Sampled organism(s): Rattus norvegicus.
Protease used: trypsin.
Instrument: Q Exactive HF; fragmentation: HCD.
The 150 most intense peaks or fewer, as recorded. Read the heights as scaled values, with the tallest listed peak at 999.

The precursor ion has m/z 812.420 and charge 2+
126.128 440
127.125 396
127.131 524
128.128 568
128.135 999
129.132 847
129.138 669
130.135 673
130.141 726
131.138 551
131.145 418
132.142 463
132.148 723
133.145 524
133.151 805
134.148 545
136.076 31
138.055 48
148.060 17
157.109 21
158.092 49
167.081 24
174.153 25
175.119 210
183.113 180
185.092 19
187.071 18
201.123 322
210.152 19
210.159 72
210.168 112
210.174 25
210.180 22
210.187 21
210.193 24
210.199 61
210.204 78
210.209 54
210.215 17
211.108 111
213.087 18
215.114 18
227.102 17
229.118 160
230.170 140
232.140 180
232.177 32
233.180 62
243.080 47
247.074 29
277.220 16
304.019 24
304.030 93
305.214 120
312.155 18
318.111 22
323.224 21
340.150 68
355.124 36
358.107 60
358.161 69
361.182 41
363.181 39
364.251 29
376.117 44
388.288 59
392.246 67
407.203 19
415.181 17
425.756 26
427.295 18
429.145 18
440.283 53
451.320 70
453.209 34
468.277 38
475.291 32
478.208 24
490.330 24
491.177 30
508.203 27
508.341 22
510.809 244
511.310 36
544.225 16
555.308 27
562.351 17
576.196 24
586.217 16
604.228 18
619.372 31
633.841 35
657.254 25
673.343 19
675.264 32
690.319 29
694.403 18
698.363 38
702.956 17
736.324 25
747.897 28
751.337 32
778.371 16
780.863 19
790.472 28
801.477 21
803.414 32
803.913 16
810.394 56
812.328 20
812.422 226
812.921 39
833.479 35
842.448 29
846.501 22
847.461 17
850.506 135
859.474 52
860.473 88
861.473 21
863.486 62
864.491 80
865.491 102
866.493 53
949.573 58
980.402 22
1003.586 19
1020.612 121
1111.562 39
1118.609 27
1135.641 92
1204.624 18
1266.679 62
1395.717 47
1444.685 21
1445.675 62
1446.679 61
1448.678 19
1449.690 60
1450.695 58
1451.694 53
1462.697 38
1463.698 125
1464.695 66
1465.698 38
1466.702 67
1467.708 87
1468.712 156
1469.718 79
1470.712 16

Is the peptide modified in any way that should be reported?
Yes, a TMTpro tag on K9.

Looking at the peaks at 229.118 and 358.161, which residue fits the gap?
A residue mass of 129.043, that of glutamate (E), matches the observed gap of 129.043.

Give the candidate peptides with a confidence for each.
EVEMDAVGK[+304.2071]EGR (0.99)

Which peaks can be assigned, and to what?
175.119: y1
232.140: y2
361.182: y3
850.506: y5
949.573: y6
475.291: y6(2+)
1020.612: y7
510.809: y7(2+)
1135.641: y8
1266.679: y9
633.841: y9(2+)
1395.717: y10
698.363: y10(2+)
747.897: y11(2+)
229.118: b2
358.161: b3
604.228: b5
675.264: b6
157.109: y1-H2O
158.092: y1-NH3
215.114: y2-NH3
833.479: y5-NH3
1003.586: y7-NH3
1118.609: y8-NH3
211.108: b2-H2O
340.150: b3-H2O
586.217: b5-H2O
657.254: b6-H2O
201.123: a2
803.414: precursor-H2O(2+)
812.422: precursor(2+)
318.111: MDA internal
358.107: EMD-H2O internal
376.117: EMD internal
619.372: GK[+304.2071]E internal
305.214: tag ion
126.128: reporter ion
127.125: reporter ion
127.131: reporter ion
128.128: reporter ion
128.135: reporter ion
129.132: reporter ion
129.138: reporter ion
130.135: reporter ion
130.141: reporter ion
131.138: reporter ion
131.145: reporter ion
132.142: reporter ion
132.148: reporter ion
133.145: reporter ion
133.151: reporter ion
134.148: reporter ion
511.310: y7(2+) 13C
803.913: precursor-H2O(2+) 13C
812.921: precursor(2+) 13C

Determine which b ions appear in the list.
b2, b3, b5 and b6.

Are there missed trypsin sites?
1, located after K9.